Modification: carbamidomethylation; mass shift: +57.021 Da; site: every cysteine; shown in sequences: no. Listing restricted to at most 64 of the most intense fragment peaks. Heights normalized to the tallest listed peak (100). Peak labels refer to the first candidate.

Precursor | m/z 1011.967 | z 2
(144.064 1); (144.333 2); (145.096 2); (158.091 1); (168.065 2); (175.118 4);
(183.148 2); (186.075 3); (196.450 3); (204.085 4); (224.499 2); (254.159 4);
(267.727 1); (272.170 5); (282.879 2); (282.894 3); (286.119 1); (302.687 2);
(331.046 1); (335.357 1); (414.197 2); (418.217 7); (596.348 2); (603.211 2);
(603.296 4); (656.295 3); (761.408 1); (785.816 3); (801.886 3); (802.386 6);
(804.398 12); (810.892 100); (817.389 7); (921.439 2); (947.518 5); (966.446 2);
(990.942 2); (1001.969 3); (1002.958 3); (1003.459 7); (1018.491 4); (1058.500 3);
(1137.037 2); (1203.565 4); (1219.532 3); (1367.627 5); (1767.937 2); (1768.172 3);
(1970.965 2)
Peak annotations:
mz,ion
175.12,y1 +R
418.22,y3 +GW
804.40,y7
1018.49,y9 +VD
1367.63,y12 +PHD
810.89,y14 2+ +PR
656.30,b6
1219.53,b11
158.09,y1-NH3
801.89,y14-H2O 2+
802.39,y14-NH3 2+
1002.96,p-H2O 2+
254.16,PR internal
603.30,PRPHD internal
1003.46,p-H2O 2+ 13C
Leading candidate: EASDPRPHDVDGSLEGWR
Match confidence: very likely
Mods: none; Intensity explained: 67%; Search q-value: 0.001; Observed mass: 2021.919 Da; Order not fixed by the main ion series: E1-D4, P5-R6, P7-D9, V10-D11, G12-E15, G16-W17

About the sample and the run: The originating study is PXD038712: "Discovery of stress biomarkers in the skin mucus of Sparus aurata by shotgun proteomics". In terms of species, the sample is from Sparus aurata. Sample conditions: material: skin mucus; treatment: hypoxia. The peptides come from proteins digested with trypsin. The mass spectrometer used for acquisition was Q Exactive.